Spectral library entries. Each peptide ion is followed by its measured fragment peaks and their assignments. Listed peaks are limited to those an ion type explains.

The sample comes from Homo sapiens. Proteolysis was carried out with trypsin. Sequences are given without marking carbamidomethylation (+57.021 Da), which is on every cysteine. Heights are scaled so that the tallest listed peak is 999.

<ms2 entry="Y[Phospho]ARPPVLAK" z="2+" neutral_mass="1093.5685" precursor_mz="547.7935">
<productMz>331.236 382.673 471.173 568.227 624.407 736.353 764.349 877.431 920.475 921.478 948.468 1094.579</productMz>
<intensity>44 25 105 18 53 45 271 276 22 22 71 999</intensity>
<assignment>"y3" "b6²⁺" "b3" "b4" "y6" "a6" "b6" "b7" "a8" "a8 M+1" "b8" "precursor"</assignment>
</ms2>
ID confidence: good, 95%

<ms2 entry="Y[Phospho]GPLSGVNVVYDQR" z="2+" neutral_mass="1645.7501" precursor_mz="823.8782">
<productMz>398.114 401.183 418.205 511.199 580.219 581.269 655.260 673.857 680.336 702.371 754.313 779.404 814.873 893.451 949.406 967.432 1048.484 1049.547 1066.497 1136.572 1344.586 1646.756</productMz>
<intensity>77 37 125 78 147 333 38 79 301 44 362 122 215 358 40 302 52 134 146 385 72 999</intensity>
<assignment>"b3" "y3-NH3" "y3" "b4" "b5-H2O" "y4" "b6" "y12²⁺" "y5" "y13²⁺" "b7" "y6" "precursor-H2O²⁺" "y7" "b9-H2O" "b9" "b10-H2O" "y9" "b10" "y10" "b12" "precursor"</assignment>
</ms2>
ID confidence: firm, 99%